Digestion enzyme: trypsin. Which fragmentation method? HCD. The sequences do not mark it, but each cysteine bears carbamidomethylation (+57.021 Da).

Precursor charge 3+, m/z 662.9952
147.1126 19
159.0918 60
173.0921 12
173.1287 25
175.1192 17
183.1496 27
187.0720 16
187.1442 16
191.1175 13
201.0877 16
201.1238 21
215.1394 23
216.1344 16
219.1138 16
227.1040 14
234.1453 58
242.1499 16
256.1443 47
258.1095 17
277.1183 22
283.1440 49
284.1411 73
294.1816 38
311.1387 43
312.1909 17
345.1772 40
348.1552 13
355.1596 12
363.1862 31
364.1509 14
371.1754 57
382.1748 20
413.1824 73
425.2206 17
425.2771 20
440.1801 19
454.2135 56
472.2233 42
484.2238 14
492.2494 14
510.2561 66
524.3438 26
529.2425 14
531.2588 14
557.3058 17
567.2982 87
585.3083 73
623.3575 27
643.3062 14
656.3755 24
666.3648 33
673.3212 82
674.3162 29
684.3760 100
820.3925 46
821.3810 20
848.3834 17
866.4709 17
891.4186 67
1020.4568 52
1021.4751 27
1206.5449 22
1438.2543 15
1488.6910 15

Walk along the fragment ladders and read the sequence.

The precursor at m/z 662.9952, charge 3+, has a neutral mass of 1985.964 Da.

y ions, from the C-terminus, starting at water plus a proton (19.018):
y1 147.1126: +128.0948 = K
y2 234.1453: +87.0327 = S
y3 363.1862: +129.0409 = E
y4 510.2561: +147.0699 = F
y5 673.3212: +163.0651 = Y
y6 820.3925: +147.0713 = F
y7 891.4186: +71.0261 = A
y9 1206.5449: +315.1263 = a gap that fits E + W (order open)
Spacing between the final y ion and MH+: 780.43 = a stretch of undetermined residues

b-ion ladder, read starting at the N-terminus, from a single proton (1.007):
b? 371.1754: +370.1681 = a stretch of undetermined residues
b? 472.2233: +101.0479 = T
b? 585.3083: +113.0850 = L/I
b? 684.3760: +99.0677 = V

Between the cleavages of b 684.3760 and y 1206.5449, by the precursor mass: 97.06 = P

So far the sequence reads [370.1681 Da]TLVP[315.1263 Da]AFYFESK, with masses in place of the unread parts. Each L may be isoleucine.

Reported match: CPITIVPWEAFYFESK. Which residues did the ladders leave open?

Gap 370.1681 -> C[Carbamidomethyl]PI (370.167)
Gap 315.1263 -> WE (315.122)
Its calculated mass is 1985.960 Da, and the precursor gives 1985.964.

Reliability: 99%
Peaks accounted for: 147.1126: y1; 159.0918: imm. W; 173.0921: y3-H2O²⁺; 187.1442: IT-CO internal; 191.1175: AF-CO internal; 201.0877: EA internal; 215.1394: IT internal; 216.1344: y2-H2O; 219.1138: AF internal; 234.1453: y2; 256.1443: PW-CO internal; 277.1183: FE internal; 283.1440: FY-CO internal; 284.1411: PW internal; 294.1816: PIT-H2O internal; 311.1387: FY internal; 312.1909: PIT internal; 345.1772: y3-H2O; 348.1552: EAF internal; 363.1862: y3; 364.1509: FES internal; 371.1754: b3; 382.1748: AFY internal; 413.1824: PWE internal; 425.2771: PITI internal; 440.1801: YFE internal; 454.2135: b4-H2O; 472.2233: b4; 492.2494: y4-H2O; 510.2561: y4; 524.3438: PITIV internal; 529.2425: AFYF internal; 567.2982: b5-H2O; 585.3083: b5; 643.3062: y10-H2O²⁺; 666.3648: b6-H2O; 673.3212: y5; 684.3760: b6; 820.3925: y6; 891.4186: y7; 1206.5449: y9